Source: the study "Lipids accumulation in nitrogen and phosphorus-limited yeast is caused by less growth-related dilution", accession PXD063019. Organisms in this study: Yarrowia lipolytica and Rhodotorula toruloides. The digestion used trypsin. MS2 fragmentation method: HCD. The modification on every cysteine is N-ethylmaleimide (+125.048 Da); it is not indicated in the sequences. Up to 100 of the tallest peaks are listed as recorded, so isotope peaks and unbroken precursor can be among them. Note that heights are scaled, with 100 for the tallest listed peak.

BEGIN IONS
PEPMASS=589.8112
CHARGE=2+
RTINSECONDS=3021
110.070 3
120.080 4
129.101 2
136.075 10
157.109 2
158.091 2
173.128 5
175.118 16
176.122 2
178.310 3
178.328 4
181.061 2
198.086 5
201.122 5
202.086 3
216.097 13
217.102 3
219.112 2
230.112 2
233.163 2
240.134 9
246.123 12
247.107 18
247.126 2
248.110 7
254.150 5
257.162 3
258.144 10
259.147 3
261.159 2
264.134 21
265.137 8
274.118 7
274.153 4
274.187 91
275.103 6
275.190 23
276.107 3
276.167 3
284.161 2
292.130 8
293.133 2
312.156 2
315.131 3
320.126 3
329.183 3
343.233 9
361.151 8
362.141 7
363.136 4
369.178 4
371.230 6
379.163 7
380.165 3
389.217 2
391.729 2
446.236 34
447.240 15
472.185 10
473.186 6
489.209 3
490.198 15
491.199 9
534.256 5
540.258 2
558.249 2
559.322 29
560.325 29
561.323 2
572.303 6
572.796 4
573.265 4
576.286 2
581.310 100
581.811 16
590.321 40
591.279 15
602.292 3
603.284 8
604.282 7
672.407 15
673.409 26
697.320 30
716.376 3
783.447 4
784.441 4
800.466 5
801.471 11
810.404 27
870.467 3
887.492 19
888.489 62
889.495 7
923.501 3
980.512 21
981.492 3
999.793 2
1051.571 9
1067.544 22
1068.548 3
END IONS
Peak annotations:
mz,ion
136.08,imm(Y)
157.11,y1-H2O
158.09,y1-NH3
175.12,y1
176.12,y1 isotope
257.16,y2-NH3
264.13,a2
265.14,a2 isotope
274.12,b2-H2O
274.19,y2
275.10,b2-NH3
275.19,y2 isotope
292.13,b2
293.13,b2 isotope
329.18,internal SQL
361.15,b3-H2O
362.14,b3-NH3
379.16,b3
380.17,b3 isotope
389.22,y3
391.73,y7-H2O++
446.24,y4
447.24,y4 isotope
489.21,b4-H2O
490.20,b4-NH3
491.20,b4-NH3 isotope
559.32,y5
602.29,b5-H2O
603.28,b5-NH3
672.41,y6
783.45,y7-NH3
800.47,y7
870.47,y8-NH3
887.49,y8
ID: QYSQLLGDVR (prob. 99%)
PTMs: none | Theoretical neutral mass: 1177.6091 Da | Share of listed intensity explained: 38% | Backbone bonds with an ion: 8 of 9 | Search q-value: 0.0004 | Neutral mass: 1177.608 Da